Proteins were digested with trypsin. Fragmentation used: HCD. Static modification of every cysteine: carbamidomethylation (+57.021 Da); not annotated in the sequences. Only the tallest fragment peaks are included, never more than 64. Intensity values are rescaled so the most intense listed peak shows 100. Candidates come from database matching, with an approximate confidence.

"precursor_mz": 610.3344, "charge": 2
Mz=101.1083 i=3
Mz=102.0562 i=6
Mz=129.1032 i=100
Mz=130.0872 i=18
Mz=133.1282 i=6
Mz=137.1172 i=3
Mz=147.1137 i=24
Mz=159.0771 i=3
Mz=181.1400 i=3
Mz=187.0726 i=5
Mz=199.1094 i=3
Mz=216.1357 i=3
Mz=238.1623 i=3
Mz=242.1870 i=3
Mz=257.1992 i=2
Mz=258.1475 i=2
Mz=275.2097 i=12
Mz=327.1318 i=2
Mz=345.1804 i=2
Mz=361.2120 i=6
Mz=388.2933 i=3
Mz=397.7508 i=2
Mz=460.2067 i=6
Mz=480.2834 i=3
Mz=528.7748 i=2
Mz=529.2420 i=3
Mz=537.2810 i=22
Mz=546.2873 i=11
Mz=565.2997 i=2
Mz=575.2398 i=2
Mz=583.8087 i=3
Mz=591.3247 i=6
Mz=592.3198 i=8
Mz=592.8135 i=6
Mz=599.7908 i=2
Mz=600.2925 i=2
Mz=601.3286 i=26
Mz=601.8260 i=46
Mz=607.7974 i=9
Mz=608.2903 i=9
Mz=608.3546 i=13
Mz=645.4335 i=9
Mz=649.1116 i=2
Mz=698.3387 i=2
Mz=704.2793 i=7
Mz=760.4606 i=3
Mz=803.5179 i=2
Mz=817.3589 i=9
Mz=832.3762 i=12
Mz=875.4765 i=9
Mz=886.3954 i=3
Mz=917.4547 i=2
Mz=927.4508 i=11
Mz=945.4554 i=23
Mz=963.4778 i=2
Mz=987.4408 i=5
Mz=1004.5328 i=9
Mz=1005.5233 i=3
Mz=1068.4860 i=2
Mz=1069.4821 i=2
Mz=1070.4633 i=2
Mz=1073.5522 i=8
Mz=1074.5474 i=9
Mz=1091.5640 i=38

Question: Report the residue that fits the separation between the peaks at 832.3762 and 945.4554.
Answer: Gap: 113.0792 | Match: leucine or isoleucine (L/I) | Residue mass: 113.0841

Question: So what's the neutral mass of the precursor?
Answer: Computed: 1218.654 Da. Method: (m/z − 1.00728) × 2.

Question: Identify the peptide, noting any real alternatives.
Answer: KSEDDEKLKK, very high, 99%

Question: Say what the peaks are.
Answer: 147.1137 (y1) | 275.2097 (y2) | 388.2933 (y3) | 645.4335 (y5) | 760.4606 (y6) | 1004.5328 (y8) | 1091.5640 (y9) | 546.2873 (y9^2) | 216.1357 (b2) | 345.1804 (b3) | 460.2067 (b4) | 575.2398 (b5) | 704.2793 (b6) | 832.3762 (b7) | 945.4554 (b8) | 1073.5522 (b9) | 537.2810 (b9^2) | 129.1032 (y1-18) | 130.0872 (y1-17) | 257.1992 (y2-18) | 1074.5474 (y9-17) | 199.1094 (b2-17) | 927.4508 (b8-18) | 101.1083 (a1) | 601.3286 (p-18^2) | 601.8260 (p-17^2) | 242.1870 (int KL) | 258.1475 (int EK) | 102.0562 (immonium E)

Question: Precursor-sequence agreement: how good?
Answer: With a calculated m/z of 610.3301, the error comes to +7.1 ppm.

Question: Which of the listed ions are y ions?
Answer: y1, y2, y3, y5, y6, y8 and y9.

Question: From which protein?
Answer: SAP domain-containing ribonucleoprotein (SARNP, P82979), residues 167 to 176.

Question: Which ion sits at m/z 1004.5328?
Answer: The ion y8 accounts for m/z 1004.5328: the last 8 residues (EDDEKLKK), charge 1+.